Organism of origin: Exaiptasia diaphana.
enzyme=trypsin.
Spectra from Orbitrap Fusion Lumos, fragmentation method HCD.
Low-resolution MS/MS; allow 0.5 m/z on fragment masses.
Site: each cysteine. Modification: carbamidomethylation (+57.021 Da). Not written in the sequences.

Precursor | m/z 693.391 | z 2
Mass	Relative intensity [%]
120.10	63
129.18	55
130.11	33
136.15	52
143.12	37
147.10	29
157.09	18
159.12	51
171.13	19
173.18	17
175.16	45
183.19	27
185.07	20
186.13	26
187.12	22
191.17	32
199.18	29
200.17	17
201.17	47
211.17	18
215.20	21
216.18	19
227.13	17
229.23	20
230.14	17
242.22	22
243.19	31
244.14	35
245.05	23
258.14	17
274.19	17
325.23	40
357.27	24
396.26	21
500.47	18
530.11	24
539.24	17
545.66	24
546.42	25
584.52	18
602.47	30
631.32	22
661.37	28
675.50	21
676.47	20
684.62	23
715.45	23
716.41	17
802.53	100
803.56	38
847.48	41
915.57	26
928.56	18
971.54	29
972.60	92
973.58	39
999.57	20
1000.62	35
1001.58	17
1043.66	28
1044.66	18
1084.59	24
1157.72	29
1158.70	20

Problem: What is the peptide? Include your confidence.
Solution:
- EVNAGISLLNTVR 0.99

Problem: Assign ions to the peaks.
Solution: 802.53 y7; 972.60 y9; 201.17 a2; 175.16 y1; 325.23 b3-H2O; 973.58 y9 isotope; 803.56 y7 isotope; 602.47 y5; 1157.72 y11; 1043.66 y10; 915.57 y8; 357.27 y3-H2O; 684.62 p-H2O(2+); 715.45 y6; 396.26 b4-H2O; 1158.70 y11 isotope; 229.23 b2; 157.09 y1-H2O; 211.17 b2-H2O; 1044.66 y10 isotope; 274.19 y2

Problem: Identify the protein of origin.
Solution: Dynein heavy chain, cytoplasmic (A0A913YV47), residues 4430 to 4442.

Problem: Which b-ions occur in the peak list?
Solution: b2.